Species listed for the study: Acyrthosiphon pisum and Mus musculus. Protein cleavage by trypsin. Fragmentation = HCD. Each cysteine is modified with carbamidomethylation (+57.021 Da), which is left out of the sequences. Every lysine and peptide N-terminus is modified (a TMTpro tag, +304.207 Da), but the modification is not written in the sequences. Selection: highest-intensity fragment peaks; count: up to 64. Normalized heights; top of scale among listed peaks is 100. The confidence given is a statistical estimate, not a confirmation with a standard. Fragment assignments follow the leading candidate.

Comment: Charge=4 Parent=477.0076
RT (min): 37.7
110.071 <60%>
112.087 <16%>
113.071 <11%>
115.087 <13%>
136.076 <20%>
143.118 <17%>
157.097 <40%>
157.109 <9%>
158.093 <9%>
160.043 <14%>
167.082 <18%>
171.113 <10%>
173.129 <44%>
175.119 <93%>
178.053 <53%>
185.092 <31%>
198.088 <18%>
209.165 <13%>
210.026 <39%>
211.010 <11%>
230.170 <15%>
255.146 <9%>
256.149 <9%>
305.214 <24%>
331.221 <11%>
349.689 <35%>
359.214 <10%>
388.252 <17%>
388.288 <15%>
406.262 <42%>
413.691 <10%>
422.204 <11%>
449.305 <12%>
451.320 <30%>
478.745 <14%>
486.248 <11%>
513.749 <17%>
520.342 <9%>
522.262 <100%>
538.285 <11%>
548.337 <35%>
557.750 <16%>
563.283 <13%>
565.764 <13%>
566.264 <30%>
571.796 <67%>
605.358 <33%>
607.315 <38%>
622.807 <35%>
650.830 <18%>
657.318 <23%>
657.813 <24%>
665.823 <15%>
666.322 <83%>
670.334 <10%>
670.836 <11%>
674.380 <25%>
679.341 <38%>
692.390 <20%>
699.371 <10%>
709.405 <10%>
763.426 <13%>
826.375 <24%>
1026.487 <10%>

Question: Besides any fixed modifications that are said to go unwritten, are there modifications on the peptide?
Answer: No, none.

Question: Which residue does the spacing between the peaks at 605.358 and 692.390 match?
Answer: Gap: 87.032 | Match: serine (S) | Residue mass: 87.032

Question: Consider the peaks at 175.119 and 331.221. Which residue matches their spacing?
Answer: Taking the difference yields 156.102, in agreement with arginine (R), residue mass 156.101.

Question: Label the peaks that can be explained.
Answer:
175.119 → y1
331.221 → y2
422.204 → y6 2+
478.745 → y7 2+
522.262 → y8 2+
571.796 → y9 2+
607.315 → y10 2+
650.830 → y11 2+
679.341 → y12 2+
406.262 → b1
548.337 → b3
605.358 → b4
692.390 → b5
763.426 → b6
157.109 → y1-H2O
158.093 → y1-NH3
538.285 → y4-NH3
826.375 → y6-NH3
413.691 → y6-NH3 2+
1026.487 → y8-NH3
513.749 → y8-NH3 2+
563.283 → y9-NH3 2+
670.334 → y12-H2O 2+
674.380 → b5-H2O
449.305 → a2
520.342 → a3
143.118 → internal-AV-CO
171.113 → internal-AV
110.071 → immonium H
112.087 → immonium R-NH3
305.214 → whole tag
670.836 → y12-H2O 2+ isotope

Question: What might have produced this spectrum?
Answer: TAAGSAVSICQHSRR 0.99

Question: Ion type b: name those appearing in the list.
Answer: b1, b3, b4, b5 and b6.

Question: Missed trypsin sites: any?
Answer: The number of missed sites is 1: after R14.